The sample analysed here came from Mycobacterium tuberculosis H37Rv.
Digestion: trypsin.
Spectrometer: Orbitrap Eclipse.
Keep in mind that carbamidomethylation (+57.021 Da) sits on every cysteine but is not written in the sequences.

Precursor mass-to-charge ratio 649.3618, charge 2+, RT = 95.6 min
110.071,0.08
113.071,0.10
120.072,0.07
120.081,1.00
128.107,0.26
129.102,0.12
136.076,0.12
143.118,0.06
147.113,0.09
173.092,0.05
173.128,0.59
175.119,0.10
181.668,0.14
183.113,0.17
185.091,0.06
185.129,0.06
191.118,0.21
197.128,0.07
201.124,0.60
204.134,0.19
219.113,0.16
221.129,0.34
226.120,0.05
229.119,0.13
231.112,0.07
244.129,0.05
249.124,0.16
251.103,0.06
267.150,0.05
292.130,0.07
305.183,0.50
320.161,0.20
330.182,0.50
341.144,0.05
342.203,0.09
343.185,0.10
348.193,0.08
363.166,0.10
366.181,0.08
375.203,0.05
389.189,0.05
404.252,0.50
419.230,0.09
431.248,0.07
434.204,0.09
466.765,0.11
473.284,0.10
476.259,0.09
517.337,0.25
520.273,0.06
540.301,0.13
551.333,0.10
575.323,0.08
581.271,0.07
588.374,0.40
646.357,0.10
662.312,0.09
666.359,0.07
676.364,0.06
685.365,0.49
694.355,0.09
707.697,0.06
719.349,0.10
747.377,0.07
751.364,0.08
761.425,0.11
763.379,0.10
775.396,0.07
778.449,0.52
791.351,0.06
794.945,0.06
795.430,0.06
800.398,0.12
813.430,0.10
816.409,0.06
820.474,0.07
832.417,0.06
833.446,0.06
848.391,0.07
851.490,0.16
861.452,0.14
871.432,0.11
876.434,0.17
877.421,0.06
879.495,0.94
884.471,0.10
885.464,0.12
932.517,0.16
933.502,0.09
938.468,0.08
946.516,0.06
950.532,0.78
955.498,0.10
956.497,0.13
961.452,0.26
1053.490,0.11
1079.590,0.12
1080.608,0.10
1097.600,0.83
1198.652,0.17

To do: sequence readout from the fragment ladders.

The uncharged mass of the precursor at m/z 649.3618 (2+) is 1296.709 Da.

y series, C-terminal residue first, counted from water plus a proton (19.018):
y1 147.113: +128.095 = K
y2 204.134: +57.021 = G
y3 305.183: +101.049 = T
y4 404.252: +99.069 = V
y5 517.337: +113.085 = L/I
y6 588.374: +71.037 = A
y7 778.449: +190.075 = W(+3.99)
y8 879.495: +101.046 = T
y9 950.532: +71.037 = A
y10 1097.600: +147.068 = F
y11 1198.652: +101.052 = T
Whole peptide (MH+) minus the last y ion: 99.06 = V

The b ions, taken from the N-terminus, build up from a proton (1.007):
b2 201.124: +200.117 = a gap that fits L/I + S, or T + V (order open)
b3 348.193: +147.069 = F
b4 419.230: +71.037 = A
b5 520.273: +101.043 = T

Record: peptide VTFATW[Trp->Kynurenin]AIVTGK, matched; mass 1296.708 Da, calculated. Telling L from I takes more than these masses.

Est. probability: 0.90
Fragment annotation: 120.081 = immonium F; 879.495 = y8; 1097.600 = y10; 950.532 = y9; 201.124 = b2; 173.128 = a2; 778.449 = y7; 404.252 = y4; 330.182 = b3-H2O; 305.183 = y3; 588.374 = y6; 221.129 = internal TF-CO; 517.337 = y5; 191.118 = internal FA-CO; 320.161 = internal TFA; 204.134 = y2; 183.113 = b2-H2O; 1198.652 = y11; 932.517 = y9-H2O; 219.113 = internal FA; 249.124 = internal TF; 540.301 = y10-H2O++; 129.102 = y1-H2O; 1079.590 = y10-H2O; 761.425 = y7-NH3; 466.765 = y9-H2O++; 363.166 = internal ATW[Trp->Kynurenin]; 763.379 = b7-H2O; 933.502 = y9-NH3; 434.204 = internal ATW[Trp->Kynurenin]A; 419.230 = b4; 147.113 = y1; 348.193 = b3; 431.248 = y8-H2O++; 292.130 = internal TW[Trp->Kynurenin]; 231.112 = internal TF-H2O; 520.273 = b5; 185.129 = internal AI; 375.203 = internal W[Trp->Kynurenin]AI; 173.092 = internal AT